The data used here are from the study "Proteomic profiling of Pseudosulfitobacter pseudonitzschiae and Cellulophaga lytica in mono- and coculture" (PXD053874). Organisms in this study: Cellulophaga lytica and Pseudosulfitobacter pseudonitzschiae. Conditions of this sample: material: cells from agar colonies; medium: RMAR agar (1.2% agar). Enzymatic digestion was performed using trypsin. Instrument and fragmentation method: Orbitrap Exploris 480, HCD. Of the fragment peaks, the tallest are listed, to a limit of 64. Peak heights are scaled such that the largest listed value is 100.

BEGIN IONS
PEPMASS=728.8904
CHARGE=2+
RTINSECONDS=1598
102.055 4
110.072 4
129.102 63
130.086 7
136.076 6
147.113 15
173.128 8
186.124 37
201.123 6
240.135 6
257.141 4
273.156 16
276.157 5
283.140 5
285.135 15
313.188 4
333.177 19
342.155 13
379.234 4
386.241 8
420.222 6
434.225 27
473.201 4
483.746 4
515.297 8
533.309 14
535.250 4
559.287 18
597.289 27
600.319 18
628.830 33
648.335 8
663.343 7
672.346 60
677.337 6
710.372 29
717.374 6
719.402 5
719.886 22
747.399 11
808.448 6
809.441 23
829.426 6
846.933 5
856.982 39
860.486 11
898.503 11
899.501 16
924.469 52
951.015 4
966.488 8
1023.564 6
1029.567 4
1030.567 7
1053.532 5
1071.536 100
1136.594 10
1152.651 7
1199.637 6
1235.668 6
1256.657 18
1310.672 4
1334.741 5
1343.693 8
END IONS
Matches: {"LSGKFDVLYTGEK": "99%"}
Modified residues: none
Elemental formula: C67H105N15O21
Monoisotopic mass: 1455.7609 Da
Precursor error: +3.6 ppm
Cleavages seen: 12 of 12
Source protein: Glycine dehydrogenase (decarboxylating) (gcvP, F0RED0)
Observed mass: 1455.766 Da
Assigned peaks:
102.06 imm. E
129.10 y1-H2O
130.09 y1-NH3
136.08 imm. Y
147.11 y1
173.13 a2
186.12 internal GK
201.12 b2
240.14 b3-H2O
273.16 internal SGK
276.16 y2
333.18 y3
386.24 b4
420.22 internal SGKF
434.23 y4
515.30 b5-H2O
533.31 b5
597.29 y5
600.32 y10++
628.83 y11++
648.34 b6
663.34 y12-H2O++
672.35 y12++
710.37 y6
719.89 parent-H2O++
747.40 b7
809.44 y7
860.49 b8
924.47 y8
1053.53 y9-H2O
1071.54 y9
1199.64 y10
1256.66 y11
1310.67 b12
1343.69 y12
Probably co-isolated: FHGMPPAIVVGIHQQAQQAR (3+, m/z 729.05): b2 285.14, b3 342.16, y7 829.43, y8 966.49, y10 1136.59, y11 1235.67